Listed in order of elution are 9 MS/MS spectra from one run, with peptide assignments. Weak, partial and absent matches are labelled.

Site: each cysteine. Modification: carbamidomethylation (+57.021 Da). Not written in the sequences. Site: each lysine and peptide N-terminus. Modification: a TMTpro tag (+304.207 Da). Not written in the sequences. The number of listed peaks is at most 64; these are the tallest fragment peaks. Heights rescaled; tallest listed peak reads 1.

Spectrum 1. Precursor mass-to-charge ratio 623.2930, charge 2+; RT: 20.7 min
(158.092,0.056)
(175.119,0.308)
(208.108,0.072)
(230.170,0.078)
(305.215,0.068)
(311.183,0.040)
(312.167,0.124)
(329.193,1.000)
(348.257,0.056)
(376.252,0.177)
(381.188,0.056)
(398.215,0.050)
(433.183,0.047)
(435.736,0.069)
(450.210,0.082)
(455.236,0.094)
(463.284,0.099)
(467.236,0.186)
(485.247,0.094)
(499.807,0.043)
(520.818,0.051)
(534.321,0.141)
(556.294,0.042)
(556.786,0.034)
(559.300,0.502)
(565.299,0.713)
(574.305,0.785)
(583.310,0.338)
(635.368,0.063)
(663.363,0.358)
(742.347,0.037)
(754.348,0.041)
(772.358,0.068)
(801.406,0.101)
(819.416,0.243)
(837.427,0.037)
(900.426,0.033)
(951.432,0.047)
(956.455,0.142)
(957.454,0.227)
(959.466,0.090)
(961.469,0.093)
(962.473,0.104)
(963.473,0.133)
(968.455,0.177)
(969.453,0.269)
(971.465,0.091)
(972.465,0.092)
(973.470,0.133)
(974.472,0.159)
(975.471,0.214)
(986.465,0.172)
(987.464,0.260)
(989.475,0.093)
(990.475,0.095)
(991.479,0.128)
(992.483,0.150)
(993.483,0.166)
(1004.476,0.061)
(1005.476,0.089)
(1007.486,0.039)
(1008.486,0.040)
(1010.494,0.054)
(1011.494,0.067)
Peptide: ASAESS(+79.97)PGR (confidence 98%)
Matched peaks:
- y1, 175.119
- y3, 329.193
- b1, 376.252
- b2, 463.284
- b3, 534.321
- b4, 663.363
- y1-NH3, 158.092
- y3-H2O, 311.183
- y3-NH3, 312.167
- y4-H3PO4, 398.215
- y5-H3PO4, 485.247
- y8-H3PO4, 772.358
- b6-H3PO4, 819.416
- a1, 348.257
- a4, 635.368
- p-H3PO4++, 574.305
- whole tag, 305.215

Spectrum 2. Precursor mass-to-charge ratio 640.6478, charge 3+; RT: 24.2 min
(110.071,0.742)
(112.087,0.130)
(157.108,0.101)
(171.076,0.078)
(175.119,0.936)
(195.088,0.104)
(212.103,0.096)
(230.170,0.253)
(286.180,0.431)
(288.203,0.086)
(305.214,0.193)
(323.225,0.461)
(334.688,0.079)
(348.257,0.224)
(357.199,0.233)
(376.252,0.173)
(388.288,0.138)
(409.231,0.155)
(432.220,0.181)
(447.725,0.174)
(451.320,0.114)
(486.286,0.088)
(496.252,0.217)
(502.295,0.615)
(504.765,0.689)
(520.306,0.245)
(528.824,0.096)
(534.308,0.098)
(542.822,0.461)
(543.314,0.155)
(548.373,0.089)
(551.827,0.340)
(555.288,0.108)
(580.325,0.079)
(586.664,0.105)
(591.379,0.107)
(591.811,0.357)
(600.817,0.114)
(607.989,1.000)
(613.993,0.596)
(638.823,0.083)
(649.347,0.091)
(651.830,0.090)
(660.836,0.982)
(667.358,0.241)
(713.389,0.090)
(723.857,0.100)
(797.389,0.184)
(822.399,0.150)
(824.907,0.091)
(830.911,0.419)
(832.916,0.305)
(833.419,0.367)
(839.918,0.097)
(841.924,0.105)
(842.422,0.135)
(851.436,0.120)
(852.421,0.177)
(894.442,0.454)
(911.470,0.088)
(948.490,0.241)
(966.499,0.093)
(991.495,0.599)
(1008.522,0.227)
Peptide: AGS(+79.97)PNTPPPREQER (confidence 95%)
Matched peaks:
- y1, 175.119
- y3, 432.220
- y7, 911.470
- y8, 1008.522
- y8++, 504.765
- y9++, 555.288
- y11++, 660.836
- b1, 376.252
- y1-H2O, 157.108
- y6-NH3, 797.389
- y7-NH3, 894.442
- y7-NH3++, 447.725
- y8-NH3, 991.495
- y8-NH3++, 496.252
- y11-H2O++, 651.830
- y13-H3PO4++, 723.857
- b3-H3PO4, 502.295
- b5-H3PO4, 713.389
- a1, 348.257
- p-H3PO4+++, 607.989
- int PN, 212.103
- imm R-NH3, 112.087
- whole tag, 305.214

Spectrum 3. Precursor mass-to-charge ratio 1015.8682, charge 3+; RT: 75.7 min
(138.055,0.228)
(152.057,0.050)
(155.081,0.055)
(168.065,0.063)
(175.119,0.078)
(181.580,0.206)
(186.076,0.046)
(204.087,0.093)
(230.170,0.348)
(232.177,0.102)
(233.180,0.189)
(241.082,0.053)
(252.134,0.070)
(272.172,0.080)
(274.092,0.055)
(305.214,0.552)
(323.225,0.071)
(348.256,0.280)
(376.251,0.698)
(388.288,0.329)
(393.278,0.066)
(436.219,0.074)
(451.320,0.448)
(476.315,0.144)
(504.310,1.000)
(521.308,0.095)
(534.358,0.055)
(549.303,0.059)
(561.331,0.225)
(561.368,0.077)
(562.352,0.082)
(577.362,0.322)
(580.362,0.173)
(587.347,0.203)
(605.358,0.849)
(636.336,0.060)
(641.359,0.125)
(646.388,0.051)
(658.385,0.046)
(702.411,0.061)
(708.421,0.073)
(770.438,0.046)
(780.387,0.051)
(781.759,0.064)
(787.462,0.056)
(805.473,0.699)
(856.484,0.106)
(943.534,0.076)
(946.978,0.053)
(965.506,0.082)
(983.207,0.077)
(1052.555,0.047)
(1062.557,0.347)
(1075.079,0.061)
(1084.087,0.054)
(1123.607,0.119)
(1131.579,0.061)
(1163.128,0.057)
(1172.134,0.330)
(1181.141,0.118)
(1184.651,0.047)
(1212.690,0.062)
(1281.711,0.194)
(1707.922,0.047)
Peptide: AQTPPGPSLSGSKS(+79.97)PCPQEK (confidence 80%) or AQTPPGPSLSGS(+79.97)KSPCPQEK (confidence 10%) or AQTPPGPSLS(+79.97)GSKSPCPQEK (confidence 5%)
Matched peaks for the first candidate:
- y1, 451.320
- y2, 580.362
- y3, 708.421
- y4, 805.473
- y5, 965.506
- y6, 1062.557
- y11++, 946.978
- b1, 376.251
- b2, 504.310
- b3, 605.358
- b4, 702.411
- b6, 856.484
- y2-H2O, 562.352
- y4-H2O, 787.462
- y7-H3PO4, 1131.579
- y10-H3PO4, 1707.922
- y15-H3PO4++, 1075.079
- y16-H3PO4++, 1123.607
- y17-H3PO4++, 1172.134
- b3-H2O, 587.347
- b14-H3PO4++, 943.534
- a1, 348.256
- a2, 476.315
- a3, 577.362
- p-H3PO4+++, 983.207
- int PG, 155.081
- int PPG, 252.134
- int PPGPS, 436.219
- int PPGPSL, 549.303
- whole tag, 305.214

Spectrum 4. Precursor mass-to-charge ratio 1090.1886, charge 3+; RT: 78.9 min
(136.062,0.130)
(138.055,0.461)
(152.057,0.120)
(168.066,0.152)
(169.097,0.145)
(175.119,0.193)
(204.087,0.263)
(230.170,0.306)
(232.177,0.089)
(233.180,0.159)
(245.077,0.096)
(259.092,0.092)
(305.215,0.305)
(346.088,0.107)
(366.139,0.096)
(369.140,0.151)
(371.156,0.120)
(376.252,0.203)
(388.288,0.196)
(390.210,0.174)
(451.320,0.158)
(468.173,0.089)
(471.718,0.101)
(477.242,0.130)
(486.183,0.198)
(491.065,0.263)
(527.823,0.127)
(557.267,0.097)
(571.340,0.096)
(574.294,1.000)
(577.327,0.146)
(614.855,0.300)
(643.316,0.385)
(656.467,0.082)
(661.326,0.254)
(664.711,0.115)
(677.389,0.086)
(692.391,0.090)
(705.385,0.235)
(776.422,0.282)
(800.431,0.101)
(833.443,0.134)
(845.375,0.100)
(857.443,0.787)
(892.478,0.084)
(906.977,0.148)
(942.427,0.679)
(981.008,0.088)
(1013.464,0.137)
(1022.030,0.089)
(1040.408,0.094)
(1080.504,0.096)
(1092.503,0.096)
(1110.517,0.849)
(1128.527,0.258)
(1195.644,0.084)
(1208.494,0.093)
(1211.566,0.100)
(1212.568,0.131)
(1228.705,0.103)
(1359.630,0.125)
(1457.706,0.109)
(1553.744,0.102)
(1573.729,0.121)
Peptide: SKETSSPGTDDVFTPAPSDS(+79.97)PSSQR (confidence 70%) or SKETSSPGTDDVFTPAPS(+79.97)DSPSSQR (confidence 25%)
Matched peaks for the first candidate:
- y1, 175.119
- y3, 390.210
- y4, 477.242
- y5, 574.294
- y9, 1040.408
- y11, 1208.494
- b4++, 527.823
- b5++, 571.340
- b6, 1228.705
- b6++, 614.855
- b11++, 857.443
- b12++, 906.977
- y5-NH3, 557.267
- y6-H3PO4, 643.316
- y8-H3PO4, 845.375
- y9-H3PO4, 942.427
- y9-H3PO4++, 471.718
- y10-H3PO4, 1013.464
- y11-H3PO4, 1110.517
- y12-H3PO4, 1211.566
- y14-H3PO4, 1457.706
- b14-H2O++, 1022.030
- int PA, 169.097
- int PGTD, 371.156
- int PGTDD, 486.183
- whole tag, 305.215
- y12-H3PO4 13C, 1212.568

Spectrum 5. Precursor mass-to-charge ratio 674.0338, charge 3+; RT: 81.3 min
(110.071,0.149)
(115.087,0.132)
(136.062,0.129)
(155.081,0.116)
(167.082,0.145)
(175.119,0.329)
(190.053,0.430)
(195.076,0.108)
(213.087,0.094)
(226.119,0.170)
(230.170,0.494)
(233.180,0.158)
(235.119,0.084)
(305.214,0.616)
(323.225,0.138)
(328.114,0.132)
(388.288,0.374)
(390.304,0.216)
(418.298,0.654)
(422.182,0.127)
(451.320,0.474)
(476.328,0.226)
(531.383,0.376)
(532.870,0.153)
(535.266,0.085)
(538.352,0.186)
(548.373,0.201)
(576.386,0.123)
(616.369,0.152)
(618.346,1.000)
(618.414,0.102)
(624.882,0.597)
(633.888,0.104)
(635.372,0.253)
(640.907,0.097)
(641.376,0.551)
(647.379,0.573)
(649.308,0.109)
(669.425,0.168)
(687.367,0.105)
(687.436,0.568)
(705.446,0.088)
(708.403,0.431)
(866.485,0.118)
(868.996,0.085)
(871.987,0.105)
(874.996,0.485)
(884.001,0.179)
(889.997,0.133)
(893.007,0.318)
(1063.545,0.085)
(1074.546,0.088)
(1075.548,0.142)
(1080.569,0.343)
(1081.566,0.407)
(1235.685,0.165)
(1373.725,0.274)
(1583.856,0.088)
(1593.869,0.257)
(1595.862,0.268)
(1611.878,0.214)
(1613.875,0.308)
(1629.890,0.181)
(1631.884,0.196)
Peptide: LLSS(+79.97)PGKNISCR (confidence 98%)
Matched peaks:
- y1, 175.119
- y3, 422.182
- y4, 535.266
- y5, 649.308
- y8, 1235.685
- y8++, 618.346
- b1, 418.298
- b2, 531.383
- b3, 618.414
- b4-H3PO4, 687.436
- a1, 390.304
- p-H3PO4+++, 641.376
- whole tag, 305.214

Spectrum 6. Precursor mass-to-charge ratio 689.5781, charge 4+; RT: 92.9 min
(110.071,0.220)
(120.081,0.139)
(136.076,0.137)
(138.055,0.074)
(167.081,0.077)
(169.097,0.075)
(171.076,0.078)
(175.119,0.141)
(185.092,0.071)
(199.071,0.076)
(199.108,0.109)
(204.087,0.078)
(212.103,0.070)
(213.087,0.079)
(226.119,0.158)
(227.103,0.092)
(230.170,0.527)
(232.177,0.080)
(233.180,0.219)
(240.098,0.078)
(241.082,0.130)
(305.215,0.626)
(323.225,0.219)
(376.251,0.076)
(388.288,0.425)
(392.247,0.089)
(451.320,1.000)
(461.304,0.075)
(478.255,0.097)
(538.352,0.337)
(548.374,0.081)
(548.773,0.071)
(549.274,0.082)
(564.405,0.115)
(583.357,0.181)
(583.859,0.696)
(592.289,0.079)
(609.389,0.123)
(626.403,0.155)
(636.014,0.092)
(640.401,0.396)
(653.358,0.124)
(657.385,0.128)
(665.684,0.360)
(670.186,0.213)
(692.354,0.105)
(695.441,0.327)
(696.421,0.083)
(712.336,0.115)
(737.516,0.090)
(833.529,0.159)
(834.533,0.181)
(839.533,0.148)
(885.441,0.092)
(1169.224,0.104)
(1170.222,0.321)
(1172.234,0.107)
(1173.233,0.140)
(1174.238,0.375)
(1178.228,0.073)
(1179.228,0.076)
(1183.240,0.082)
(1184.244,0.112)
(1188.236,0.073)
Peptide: SFNYS(+79.97)PNSSTSEVSSTSASK (confidence 90%)
Matched peaks:
- y1, 451.320
- y2, 538.352
- y3, 609.389
- y4, 696.421
- b1, 392.247
- b3, 653.358
- b5-H3PO4, 885.441
- imm F, 120.081
- imm Y, 136.076
- whole tag, 305.215

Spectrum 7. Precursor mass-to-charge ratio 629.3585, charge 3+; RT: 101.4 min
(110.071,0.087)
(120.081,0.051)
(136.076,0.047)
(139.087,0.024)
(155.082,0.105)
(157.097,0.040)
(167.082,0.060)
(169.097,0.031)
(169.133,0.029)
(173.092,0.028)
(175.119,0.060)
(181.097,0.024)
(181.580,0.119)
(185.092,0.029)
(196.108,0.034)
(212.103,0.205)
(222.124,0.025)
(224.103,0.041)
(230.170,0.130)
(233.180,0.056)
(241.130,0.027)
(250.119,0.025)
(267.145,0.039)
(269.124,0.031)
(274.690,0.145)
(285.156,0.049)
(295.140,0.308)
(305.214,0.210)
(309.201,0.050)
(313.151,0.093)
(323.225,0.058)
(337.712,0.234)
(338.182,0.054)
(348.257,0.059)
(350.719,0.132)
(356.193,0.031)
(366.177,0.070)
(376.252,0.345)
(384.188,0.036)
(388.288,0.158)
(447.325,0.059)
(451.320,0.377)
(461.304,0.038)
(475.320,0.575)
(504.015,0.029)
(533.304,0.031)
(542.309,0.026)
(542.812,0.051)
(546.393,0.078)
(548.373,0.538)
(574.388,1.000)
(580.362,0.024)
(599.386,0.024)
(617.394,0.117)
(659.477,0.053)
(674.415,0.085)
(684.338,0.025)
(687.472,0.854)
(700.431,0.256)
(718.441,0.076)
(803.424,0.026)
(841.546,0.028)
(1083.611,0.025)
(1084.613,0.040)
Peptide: AVVLPGGTATS(+79.97)PK (confidence 98%)
Matched peaks:
- y1, 451.320
- y2, 548.373
- y2++, 274.690
- b1, 376.252
- b2, 475.320
- b3, 574.388
- b4, 687.472
- b6, 841.546
- y3-H3PO4, 617.394
- y3-H3PO4++, 309.201
- y4-H3PO4, 718.441
- a1, 348.257
- a2, 447.325
- a3, 546.393
- a4, 659.477
- int PG, 155.082
- int TA, 173.092
- int PGG, 212.103
- int PGGT, 313.151
- int PGGTA, 384.188
- whole tag, 305.214

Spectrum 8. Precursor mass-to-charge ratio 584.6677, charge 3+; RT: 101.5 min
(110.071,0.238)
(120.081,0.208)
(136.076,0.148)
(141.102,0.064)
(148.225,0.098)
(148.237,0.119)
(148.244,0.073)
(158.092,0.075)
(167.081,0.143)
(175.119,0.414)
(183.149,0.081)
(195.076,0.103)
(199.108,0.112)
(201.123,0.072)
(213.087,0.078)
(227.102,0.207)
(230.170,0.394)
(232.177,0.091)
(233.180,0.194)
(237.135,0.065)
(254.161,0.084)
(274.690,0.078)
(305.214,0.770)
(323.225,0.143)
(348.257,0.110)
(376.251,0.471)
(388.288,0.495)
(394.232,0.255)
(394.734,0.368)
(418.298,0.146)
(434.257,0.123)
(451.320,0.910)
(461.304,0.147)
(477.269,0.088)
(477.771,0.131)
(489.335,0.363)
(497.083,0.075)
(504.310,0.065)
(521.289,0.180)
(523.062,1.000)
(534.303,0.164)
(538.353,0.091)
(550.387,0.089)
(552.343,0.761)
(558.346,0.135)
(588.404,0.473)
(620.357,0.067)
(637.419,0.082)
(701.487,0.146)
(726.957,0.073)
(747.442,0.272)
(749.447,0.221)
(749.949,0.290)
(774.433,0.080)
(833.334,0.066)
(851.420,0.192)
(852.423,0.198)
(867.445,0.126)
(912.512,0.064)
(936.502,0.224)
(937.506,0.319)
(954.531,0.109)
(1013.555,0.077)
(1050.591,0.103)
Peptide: ALVLPS(+79.97)PRPYVR (confidence 99%)
Matched peaks:
- y1, 175.119
- y4, 534.303
- y6++, 394.232
- b1, 376.251
- b2, 489.335
- b3, 588.404
- b4, 701.487
- y1-NH3, 158.092
- y8-H3PO4++, 477.269
- a1, 348.257
- imm Y, 136.076
- whole tag, 305.214

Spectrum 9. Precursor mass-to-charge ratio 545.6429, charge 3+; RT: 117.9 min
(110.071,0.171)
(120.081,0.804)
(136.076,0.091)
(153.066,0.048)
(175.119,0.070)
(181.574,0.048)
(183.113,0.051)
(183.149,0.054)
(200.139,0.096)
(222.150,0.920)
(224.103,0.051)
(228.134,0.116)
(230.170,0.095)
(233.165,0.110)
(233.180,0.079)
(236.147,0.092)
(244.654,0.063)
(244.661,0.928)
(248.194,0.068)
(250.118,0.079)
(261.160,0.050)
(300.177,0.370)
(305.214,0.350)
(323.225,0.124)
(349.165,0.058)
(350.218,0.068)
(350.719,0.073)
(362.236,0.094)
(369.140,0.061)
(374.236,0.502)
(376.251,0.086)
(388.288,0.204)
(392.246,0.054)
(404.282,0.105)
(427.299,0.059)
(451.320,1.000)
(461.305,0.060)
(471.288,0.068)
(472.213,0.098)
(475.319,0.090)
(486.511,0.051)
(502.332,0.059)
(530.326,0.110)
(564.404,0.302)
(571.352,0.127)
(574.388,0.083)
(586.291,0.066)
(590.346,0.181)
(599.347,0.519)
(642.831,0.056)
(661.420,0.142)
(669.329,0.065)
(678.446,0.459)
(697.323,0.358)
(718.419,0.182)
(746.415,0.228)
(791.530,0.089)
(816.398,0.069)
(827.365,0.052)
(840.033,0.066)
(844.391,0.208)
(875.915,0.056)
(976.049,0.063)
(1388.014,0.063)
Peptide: S(+79.97)PQFINLK (confidence 99%)
Matched peaks:
- y1, 451.320
- y2, 564.404
- y3, 678.446
- y4, 791.530
- b1, 472.213
- b3, 697.323
- b4, 844.391
- y3-NH3, 661.420
- b2-H3PO4, 471.288
- b3-H3PO4, 599.347
- b4-H3PO4, 746.415
- b4-NH3, 827.365
- a3, 669.329
- a4, 816.398
- imm F, 120.081
- whole tag, 305.214

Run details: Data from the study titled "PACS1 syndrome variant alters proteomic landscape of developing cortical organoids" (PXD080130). Sample species: Homo sapiens. Digestion enzyme: trypsin. Spectra from Orbitrap Fusion Lumos, fragmentation method HCD.